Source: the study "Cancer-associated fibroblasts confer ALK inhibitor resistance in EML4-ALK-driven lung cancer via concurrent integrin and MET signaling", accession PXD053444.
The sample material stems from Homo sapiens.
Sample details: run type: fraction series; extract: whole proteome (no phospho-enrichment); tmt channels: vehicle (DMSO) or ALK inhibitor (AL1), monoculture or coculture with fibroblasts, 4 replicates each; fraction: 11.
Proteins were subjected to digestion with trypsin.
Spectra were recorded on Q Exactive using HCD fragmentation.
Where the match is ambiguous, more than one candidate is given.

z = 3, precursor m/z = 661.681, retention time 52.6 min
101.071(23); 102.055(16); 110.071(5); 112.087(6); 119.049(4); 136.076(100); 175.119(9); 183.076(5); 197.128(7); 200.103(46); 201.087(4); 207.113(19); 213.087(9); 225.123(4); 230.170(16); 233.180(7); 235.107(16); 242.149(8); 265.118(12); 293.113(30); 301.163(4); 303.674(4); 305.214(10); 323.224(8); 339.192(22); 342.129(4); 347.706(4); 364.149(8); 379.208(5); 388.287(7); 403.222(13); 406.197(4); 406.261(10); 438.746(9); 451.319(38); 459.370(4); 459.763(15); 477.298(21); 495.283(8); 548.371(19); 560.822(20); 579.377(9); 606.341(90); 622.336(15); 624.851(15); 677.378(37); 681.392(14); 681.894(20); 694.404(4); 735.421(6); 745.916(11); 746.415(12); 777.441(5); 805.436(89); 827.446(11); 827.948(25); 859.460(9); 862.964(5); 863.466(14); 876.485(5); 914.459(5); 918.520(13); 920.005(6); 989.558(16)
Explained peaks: 175.12 = y1 | 379.21 = y3 | 876.49 = y7 | 438.75 = y7^2+ | 622.34 = b3 | 735.42 = b4 | 859.46 = y7-NH3 | 102.06 = imm E | 112.09 = imm R-NH3 | 305.21 = whole tag
Candidates:
* (+304.21)-STELNEEPLMRFGR | 90%
Modifications: a TMTpro tag on the N-terminus
Elemental formula: C79[13C]7H140N22[15N]2O27S
Intensity explained: 9%
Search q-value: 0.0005
Species: Homo sapiens
Stretches of unproven order: S1-E3, N5-E7, P8-R11, F12-G13
Probably mixed in: (+304.21)-TAEAQLAYELQGAREQQK(+304.21), charge 4, m/z 661.37; its peaks: 451.32 = y1 | 477.30 = b2 | 579.38 = y2 | 606.34 = b3 | 677.38 = b4 | 805.44 = b5 | 918.52 = b6 | 989.56 = b7